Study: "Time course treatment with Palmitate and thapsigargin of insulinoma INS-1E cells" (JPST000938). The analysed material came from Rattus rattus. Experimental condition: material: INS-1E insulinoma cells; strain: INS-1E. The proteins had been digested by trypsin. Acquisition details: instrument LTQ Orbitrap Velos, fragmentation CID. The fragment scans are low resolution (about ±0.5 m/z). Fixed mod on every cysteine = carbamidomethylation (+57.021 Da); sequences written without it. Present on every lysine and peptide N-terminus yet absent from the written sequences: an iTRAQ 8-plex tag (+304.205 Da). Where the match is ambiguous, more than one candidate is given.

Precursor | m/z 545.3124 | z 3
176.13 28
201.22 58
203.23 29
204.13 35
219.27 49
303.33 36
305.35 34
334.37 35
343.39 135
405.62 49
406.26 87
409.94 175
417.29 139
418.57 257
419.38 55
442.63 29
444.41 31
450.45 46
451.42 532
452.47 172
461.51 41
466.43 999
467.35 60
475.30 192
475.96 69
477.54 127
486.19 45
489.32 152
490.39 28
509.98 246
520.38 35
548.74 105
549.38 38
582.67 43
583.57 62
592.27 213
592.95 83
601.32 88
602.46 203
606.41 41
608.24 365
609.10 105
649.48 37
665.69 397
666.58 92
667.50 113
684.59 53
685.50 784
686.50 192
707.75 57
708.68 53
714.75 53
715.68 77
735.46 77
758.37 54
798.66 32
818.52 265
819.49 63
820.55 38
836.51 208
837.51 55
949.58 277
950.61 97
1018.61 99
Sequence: SDVETIFSK (very strong, 99%)
PTMs: only the fixed ones
Chemical formula: C59[13C]14H120N16[15N]2O23
Precursor mass error: -1.9 ppm
Intensity explained: 59%
Cleavages seen: 6 of 8
Peak annotations:
m/z 466.43: b6-H2O^2
m/z 685.50: y3
m/z 451.42: y1
m/z 949.58: b6
m/z 818.52: b5-H2O
m/z 592.27: b8^2
m/z 836.51: b5
m/z 475.30: b6^2
m/z 686.50: y3 M+1
m/z 409.94: b5-H2O^2
m/z 452.47: y1 M+1
m/z 489.32: b2-H2O
m/z 343.39: y3^2
m/z 667.50: y3-H2O
m/z 548.74: b7^2
m/z 950.61: b6 M+1
m/z 735.46: b4
m/z 819.49: b5-H2O M+1
m/z 837.51: b5 M+1
m/z 450.45: y5^2
m/z 606.41: b3
m/z 520.38: y2-H2O
m/z 798.66: y4
m/z 490.39: b2-H2O M+1